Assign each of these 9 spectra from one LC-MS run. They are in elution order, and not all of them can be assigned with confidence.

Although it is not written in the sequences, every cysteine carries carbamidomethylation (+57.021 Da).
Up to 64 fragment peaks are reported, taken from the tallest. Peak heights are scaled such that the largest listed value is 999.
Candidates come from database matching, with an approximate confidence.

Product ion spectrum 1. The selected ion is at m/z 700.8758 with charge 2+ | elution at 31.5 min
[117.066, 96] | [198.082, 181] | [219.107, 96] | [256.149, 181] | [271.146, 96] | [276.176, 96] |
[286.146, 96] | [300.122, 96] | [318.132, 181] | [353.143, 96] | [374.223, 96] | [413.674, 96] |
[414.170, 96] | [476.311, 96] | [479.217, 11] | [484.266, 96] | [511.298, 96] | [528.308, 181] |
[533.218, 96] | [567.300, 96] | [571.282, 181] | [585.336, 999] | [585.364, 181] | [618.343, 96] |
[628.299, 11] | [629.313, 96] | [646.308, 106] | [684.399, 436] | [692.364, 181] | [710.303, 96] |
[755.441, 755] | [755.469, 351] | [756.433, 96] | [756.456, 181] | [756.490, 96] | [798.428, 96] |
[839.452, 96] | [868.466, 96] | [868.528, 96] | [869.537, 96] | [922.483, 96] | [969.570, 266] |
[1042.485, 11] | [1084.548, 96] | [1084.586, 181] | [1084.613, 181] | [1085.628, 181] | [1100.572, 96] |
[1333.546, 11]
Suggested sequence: GSATDTIAVGPGNLK (0.99)
Mods: none
Identified fragments: 117.066 a_2, 198.082 b_3-18, 300.122 internal TDT-18, 318.132 internal TDT, 414.170 b_5-18, 511.298 y_5-17, 528.308 y_5, 533.218 b_6, 585.336 y_6, 628.299 b_7-18, 646.308 b_7, 684.399 y_7, 692.364 parent-17(2+), 755.441 y_8, 756.433 y_8 13C, 756.456 y_8 13C, 868.528 y_9, 869.537 y_9 13C, 969.570 y_10, 1084.586 y_11

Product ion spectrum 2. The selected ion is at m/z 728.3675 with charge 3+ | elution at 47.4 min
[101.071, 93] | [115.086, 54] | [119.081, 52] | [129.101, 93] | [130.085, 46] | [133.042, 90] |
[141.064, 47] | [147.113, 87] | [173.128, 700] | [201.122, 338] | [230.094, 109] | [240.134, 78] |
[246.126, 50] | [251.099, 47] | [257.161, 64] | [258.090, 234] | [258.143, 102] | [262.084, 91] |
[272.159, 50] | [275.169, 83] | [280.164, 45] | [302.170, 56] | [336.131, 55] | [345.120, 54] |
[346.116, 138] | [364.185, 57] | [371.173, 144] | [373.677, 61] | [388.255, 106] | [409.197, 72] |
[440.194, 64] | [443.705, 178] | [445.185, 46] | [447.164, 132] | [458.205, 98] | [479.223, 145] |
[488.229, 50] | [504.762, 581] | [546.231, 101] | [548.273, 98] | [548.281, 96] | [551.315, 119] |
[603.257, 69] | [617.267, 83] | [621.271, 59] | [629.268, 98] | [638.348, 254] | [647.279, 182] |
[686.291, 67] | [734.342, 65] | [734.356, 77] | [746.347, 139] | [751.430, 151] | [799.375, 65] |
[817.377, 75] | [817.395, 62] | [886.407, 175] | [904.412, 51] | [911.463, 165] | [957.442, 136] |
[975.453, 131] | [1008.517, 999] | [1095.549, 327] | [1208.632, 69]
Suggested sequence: TVTCGQVASALSPCISYLQK (0.99)
Mods: only the fixed ones
Identified fragments: 101.071 immonium Q, 129.101 y_1-18, 130.085 y_1-17, 133.042 immonium C(cam), 147.113 y_1, 173.128 a_2, 201.122 b_2, 230.094 internal PC-28, 251.099 internal SY, 257.161 y_2-18, 258.090 internal PC, 258.143 y_2-17, 262.084 internal TC, 272.159 internal SAL, 275.169 y_2, 302.170 b_3, 345.120 internal SPC, 346.116 internal CGQ, 364.185 internal ISY, 371.173 internal PCI, 388.255 y_3, 445.185 internal CGQV, 447.164 internal TCGQ, 458.205 internal LSPC, 504.762 y_8(2+), 548.281 y_9(2+), 551.315 y_4, 621.271 internal PCISY, 629.268 b_6-18, 638.348 y_5, 647.279 b_6, 734.356 internal PCISYL, 746.347 b_7, 751.430 y_6, 799.375 b_8-18, 817.395 b_8, 886.407 b_9-18, 904.412 b_9, 911.463 y_7, 957.442 b_10-18, 975.453 b_10, 1008.517 y_8, 1095.549 y_9, 1208.632 y_10

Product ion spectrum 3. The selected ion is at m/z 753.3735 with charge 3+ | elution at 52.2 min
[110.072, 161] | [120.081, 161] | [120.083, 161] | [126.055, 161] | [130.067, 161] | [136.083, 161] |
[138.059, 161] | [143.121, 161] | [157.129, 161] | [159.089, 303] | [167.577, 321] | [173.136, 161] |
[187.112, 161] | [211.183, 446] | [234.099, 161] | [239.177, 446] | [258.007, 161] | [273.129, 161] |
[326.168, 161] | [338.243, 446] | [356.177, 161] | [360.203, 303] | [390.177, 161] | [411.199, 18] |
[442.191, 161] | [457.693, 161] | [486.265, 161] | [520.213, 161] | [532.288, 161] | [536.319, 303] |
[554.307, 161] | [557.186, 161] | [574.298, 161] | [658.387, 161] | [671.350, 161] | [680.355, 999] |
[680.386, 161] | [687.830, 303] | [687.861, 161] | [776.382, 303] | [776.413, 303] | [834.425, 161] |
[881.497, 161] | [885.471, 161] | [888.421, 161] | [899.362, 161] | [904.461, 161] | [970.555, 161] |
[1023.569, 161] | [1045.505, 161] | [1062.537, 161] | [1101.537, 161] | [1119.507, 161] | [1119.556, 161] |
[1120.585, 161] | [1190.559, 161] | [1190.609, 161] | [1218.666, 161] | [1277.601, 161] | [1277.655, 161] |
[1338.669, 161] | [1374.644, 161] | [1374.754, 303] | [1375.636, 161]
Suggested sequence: [Delta:H(2)C(2)]-IVVSESGWPSAGGTQTTVDNAR (0.90)
Mods: an acetaldehyde adduct on the N-terminus
Identified fragments: 159.089 immonium W, 211.183 a_2, 239.177 b_2, 338.243 b_3, 360.203 y_3, 536.319 b_5-18, 554.307 b_5, 574.298 y_5, 680.355 b_7-18, 687.830 y_14(2+), 776.382 y_7, 904.461 y_8, 1045.505 y_10-17, 1062.537 y_10, 1101.537 y_11-18, 1119.556 y_11, 1190.559 y_12, 1277.601 y_13, 1374.644 y_14, 1375.636 y_14 13C

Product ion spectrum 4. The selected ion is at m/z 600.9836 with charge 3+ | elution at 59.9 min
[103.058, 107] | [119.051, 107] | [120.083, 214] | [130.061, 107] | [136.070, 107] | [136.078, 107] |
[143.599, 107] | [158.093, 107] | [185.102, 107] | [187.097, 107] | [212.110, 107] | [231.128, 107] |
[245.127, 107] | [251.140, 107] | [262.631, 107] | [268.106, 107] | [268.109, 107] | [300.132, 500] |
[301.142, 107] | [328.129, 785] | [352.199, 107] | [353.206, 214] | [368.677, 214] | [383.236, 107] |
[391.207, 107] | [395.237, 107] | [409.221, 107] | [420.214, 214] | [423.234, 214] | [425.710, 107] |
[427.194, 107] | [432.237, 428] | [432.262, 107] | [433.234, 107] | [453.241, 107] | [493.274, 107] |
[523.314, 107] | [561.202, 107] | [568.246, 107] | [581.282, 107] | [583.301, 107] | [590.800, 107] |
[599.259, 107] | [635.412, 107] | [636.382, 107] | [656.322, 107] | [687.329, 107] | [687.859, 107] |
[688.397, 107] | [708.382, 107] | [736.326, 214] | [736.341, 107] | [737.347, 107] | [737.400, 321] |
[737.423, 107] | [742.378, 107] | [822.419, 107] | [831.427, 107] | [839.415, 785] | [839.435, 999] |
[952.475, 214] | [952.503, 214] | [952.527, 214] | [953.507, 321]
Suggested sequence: [Delta:H(2)C(2)]-DWVATHILPFYPSTK (0.85)
Mods: an acetaldehyde adduct on the N-terminus
Identified fragments: 120.083 immonium F, 136.078 immonium Y, 231.128 y_2-17, 245.127 internal PF, 300.132 a_2, 328.129 b_2, 352.199 internal THI, 368.677 b_6(2+), 409.221 internal VATH, 420.214 y_7(2+), 423.234 internal ATHI, 427.194 b_3, 432.237 y_4, 433.234 y_4 13C, 581.282 b_5-18, 599.259 b_5, 687.859 y_12(2+), 736.341 b_6, 737.400 y_13(2+), 742.378 y_6, 822.419 y_7-17, 831.427 b_7-18, 839.435 y_7, 952.503 y_8

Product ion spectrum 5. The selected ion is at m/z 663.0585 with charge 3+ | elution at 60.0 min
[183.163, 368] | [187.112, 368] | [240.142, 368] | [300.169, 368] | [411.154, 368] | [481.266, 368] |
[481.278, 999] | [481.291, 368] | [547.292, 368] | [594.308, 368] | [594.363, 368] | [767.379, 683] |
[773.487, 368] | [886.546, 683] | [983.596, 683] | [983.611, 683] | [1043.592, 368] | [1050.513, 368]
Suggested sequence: [Delta:H(2)C(2)]-VNIQLPGQQPLLITEVAK (0.40)
Identified fragments: 240.142 b_2, 481.278 b_4, 547.292 y_5, 594.363 b_5, 773.487 y_7, 886.546 y_8, 983.611 y_9

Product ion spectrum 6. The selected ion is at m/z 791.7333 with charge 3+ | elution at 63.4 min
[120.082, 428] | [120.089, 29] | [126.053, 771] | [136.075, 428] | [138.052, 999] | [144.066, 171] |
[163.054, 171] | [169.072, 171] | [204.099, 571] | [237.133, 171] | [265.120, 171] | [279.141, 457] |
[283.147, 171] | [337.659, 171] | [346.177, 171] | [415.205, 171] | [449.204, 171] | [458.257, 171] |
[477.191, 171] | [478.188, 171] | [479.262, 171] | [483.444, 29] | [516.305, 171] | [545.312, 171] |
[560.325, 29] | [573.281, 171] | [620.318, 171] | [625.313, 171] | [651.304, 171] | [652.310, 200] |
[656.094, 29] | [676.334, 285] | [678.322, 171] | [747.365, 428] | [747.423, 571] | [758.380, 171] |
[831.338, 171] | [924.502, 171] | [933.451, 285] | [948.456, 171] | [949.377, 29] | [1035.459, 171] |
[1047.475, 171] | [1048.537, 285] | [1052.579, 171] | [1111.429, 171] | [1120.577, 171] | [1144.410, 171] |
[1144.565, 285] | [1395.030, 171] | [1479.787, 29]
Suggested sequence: TYLTYAFLPGTPNWAMSPVSR as its M+1 isotope (0.90)
Mods: none
Identified fragments: 120.082 immonium F, 136.075 immonium Y, 265.120 b_2, 458.257 y_4, 479.262 b_4, 545.312 y_5, 676.334 y_6, 747.365 y_7, 933.451 y_8, 1047.475 y_9, 1052.579 b_9-18, 1144.565 y_10

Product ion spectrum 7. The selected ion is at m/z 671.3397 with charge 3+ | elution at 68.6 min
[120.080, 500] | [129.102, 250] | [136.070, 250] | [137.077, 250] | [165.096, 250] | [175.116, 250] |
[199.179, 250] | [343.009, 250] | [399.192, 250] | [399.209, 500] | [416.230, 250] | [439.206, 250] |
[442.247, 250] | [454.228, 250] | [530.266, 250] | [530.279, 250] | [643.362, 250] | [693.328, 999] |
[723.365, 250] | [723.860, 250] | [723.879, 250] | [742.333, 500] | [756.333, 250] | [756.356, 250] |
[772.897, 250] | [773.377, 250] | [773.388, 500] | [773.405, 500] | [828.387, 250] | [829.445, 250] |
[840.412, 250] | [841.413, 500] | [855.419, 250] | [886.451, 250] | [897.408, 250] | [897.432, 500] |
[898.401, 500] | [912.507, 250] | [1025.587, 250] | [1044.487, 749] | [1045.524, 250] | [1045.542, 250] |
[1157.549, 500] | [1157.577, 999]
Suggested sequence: EAGGAAIADVIFGFYNPSGR (0.90)
Mods: none
Identified fragments: 120.080 immonium F, 175.116 y_1, 399.192 y_4-17, 416.230 y_4, 439.206 b_6-18, 530.266 y_5, 693.328 y_6, 756.356 b_9, 840.412 y_7, 855.419 b_10, 897.432 y_8, 1044.487 y_9, 1157.577 y_10

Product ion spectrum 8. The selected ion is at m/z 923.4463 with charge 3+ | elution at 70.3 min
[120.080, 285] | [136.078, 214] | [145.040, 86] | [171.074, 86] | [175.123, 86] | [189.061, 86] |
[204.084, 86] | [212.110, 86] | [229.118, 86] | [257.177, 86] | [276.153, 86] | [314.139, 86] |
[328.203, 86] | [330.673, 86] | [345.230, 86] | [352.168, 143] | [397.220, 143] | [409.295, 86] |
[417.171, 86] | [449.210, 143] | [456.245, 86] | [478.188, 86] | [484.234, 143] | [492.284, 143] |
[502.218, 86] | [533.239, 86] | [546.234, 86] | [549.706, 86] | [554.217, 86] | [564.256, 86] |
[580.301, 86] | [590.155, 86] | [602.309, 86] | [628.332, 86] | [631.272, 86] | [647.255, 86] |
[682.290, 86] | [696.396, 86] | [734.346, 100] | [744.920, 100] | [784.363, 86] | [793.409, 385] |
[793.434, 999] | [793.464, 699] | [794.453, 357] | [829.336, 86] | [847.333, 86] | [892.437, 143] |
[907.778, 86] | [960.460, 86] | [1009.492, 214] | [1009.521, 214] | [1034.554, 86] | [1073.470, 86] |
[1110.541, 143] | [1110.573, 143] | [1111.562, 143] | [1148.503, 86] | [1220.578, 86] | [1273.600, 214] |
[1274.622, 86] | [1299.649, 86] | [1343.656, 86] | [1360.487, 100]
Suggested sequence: STPTDYPGSELIFSYTTDPFGFAVR (0.90)
Mods: none
Identified fragments: 120.080 immonium F, 136.078 immonium Y, 171.074 b_2-18, 175.123 y_1, 314.139 internal PTD, 328.203 y_3-17, 345.230 y_3, 352.168 internal FGF, 397.220 y_7(2+), 492.284 y_4, 502.218 b_5, 628.332 y_11-18(2+), 631.272 internal PTDYPG, 647.255 b_6-18, 696.396 y_6, 793.434 y_7, 1009.521 y_9, 1110.573 y_10, 1111.562 y_10 13C, 1148.503 b_11, 1273.600 y_11, 1274.622 y_11 13C, 1343.656 y_12-17

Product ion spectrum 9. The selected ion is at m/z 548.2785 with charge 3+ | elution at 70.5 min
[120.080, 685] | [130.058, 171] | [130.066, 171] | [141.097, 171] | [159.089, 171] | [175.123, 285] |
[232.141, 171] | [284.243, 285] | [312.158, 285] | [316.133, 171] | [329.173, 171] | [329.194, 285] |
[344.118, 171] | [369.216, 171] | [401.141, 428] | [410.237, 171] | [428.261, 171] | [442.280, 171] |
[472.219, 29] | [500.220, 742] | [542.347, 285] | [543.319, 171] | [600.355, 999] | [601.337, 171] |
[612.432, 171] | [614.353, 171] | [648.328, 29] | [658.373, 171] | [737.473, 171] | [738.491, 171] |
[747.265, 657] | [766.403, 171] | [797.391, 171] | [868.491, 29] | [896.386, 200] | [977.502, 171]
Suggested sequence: [Acetyl]-DWGVPADLFGTLPGR (0.90)
Mods: acetylation on the N-terminus
Identified fragments: 120.080 immonium F, 175.123 y_1, 232.141 y_2, 312.158 y_3-17, 316.133 a_2, 329.194 y_3, 344.118 b_2, 369.216 internal GTLP, 401.141 b_3, 442.280 y_4, 472.219 a_4, 500.220 b_4, 543.319 y_5, 600.355 y_6, 896.386 b_8

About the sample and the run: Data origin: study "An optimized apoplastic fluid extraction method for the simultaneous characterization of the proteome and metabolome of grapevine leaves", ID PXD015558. This one is from Vitis vinifera. The study optimises a vacuum-infiltration-centrifugation method to extract apoplastic fluid from grapevine leaves for simultaneous proteome and metabolome profiling. Two cultivars, Trincadeira and Regent, were sampled from clonal plants. Proteins were fractionated by 1D gel and digested in-gel. Sample conditions: material: leaf apoplastic fluid; extract: apoplastic proteins, methanol/ammonium acetate precipitated, in-gel trypsin digest. Proteolytic enzyme: trypsin. What were the spectra measured on? TripleTOF 6600.